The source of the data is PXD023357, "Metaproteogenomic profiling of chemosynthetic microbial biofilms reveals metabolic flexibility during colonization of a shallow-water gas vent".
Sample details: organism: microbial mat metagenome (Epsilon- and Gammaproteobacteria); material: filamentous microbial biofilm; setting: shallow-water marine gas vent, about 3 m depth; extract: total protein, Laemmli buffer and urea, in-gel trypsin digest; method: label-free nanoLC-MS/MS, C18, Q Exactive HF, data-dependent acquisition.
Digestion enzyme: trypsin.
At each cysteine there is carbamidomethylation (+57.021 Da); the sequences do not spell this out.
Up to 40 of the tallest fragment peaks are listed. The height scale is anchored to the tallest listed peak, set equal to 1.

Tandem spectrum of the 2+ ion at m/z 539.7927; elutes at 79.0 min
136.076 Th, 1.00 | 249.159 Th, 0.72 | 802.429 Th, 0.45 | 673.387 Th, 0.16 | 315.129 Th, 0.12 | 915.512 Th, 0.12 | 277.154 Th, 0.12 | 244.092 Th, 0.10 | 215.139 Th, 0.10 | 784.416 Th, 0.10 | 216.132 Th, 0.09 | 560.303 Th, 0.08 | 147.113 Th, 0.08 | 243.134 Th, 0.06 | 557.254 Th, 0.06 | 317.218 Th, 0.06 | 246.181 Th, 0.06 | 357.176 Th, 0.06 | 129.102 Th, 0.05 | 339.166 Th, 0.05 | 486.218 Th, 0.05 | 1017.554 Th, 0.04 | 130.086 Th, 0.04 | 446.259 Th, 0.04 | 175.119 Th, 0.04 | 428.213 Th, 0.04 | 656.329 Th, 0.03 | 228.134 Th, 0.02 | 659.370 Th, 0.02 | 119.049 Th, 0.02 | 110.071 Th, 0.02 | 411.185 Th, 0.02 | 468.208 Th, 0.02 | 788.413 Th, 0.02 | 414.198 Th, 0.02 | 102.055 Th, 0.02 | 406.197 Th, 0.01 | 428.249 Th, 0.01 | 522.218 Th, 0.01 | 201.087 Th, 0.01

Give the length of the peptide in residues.
9 residues.

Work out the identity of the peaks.
mz,ion
147.113,y1 +K
246.181,y2 +V
317.218,y3 +A
446.259,y4 +E
560.303,y5 +N
673.387,y6 +L
802.429,y7 +E
915.512,y8 +L
277.154,b2 +YL
406.197,b3 +E
129.102,y1-H2O
130.086,y1-NH3
428.249,y4-H2O
784.416,y7-H2O
249.159,a2
201.087,int EA
215.139,int LE-CO
228.134,int LN
243.134,int LE
244.092,int NE
315.129,int NEA
339.166,int ELN-H2O
357.176,int ELN
414.198,int NEAV
428.213,int LNEA
486.218,int ELNE
102.055,imm(E)
136.076,imm(Y)

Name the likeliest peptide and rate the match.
{"YLELNEAVK": "99%"}

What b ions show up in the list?
b2 and b3.